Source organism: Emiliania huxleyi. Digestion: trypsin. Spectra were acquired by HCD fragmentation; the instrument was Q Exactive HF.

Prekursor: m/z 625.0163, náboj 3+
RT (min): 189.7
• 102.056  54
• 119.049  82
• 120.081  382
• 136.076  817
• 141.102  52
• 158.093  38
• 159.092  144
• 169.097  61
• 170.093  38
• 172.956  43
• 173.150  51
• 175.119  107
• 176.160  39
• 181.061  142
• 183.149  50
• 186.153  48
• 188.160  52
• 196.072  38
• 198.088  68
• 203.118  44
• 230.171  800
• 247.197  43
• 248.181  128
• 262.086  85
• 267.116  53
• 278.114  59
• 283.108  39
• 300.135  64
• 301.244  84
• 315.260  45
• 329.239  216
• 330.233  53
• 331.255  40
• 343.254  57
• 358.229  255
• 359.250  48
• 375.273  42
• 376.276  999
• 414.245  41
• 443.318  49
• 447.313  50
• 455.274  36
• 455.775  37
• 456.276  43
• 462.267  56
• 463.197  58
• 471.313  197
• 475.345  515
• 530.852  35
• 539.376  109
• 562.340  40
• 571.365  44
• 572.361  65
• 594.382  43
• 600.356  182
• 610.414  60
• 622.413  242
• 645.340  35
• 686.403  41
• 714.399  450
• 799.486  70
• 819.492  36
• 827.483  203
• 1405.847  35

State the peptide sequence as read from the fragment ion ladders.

The 3+ precursor at m/z 625.0163 corresponds to a neutral mass of 1872.027 Da.

y ions, from the C-terminus, starting at water plus a proton (19.018):
y1 376.276: +357.258 = K(+229.16)
y2 475.345: +99.069 = V
y3 622.413: +147.068 = F
Last y ion to whole peptide (MH+): 1250.62 = unidentified residues

Here is the b series, read from the N-terminus and starting from a proton (1.007):
b1 358.229: +357.222 = Q with the terminal +229.16
b2 471.313: +113.084 = L/I
b3 600.356: +129.043 = E
b4 714.399: +114.043 = N
b5 827.483: +113.084 = L/I

Between the cleavages of b 827.483 and y 622.413, by the precursor mass: 424.15 = unidentified residues

These steps get as far as (+229.16)-QLENL[424.15]FVK(+229.16), leaving the gaps open. L = Leu or Ile.

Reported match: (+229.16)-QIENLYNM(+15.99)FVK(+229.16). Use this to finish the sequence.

424.15 = YNM(+15.99) (calculated 424.142)
The peptide's calculated mass is 1872.022 Da.

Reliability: near certain
What each peak is: y1 = 376.276, Imm-Y = 136.076, cleaved tag = 230.171, y2 = 475.345, b4 = 714.399, Imm-F = 120.081, b1 = 358.229, y3 = 622.413, b5 = 827.483, b2 = 471.313, b3 = 600.356, int. NM(+15.99) = 262.086, a5 = 799.486, a3 = 572.361, int. YN = 278.114, Imm-E = 102.056, a1 = 330.233, a2 = 443.318, y1-NH3 = 359.250, a4 = 686.403, y5-CH4SO = 819.492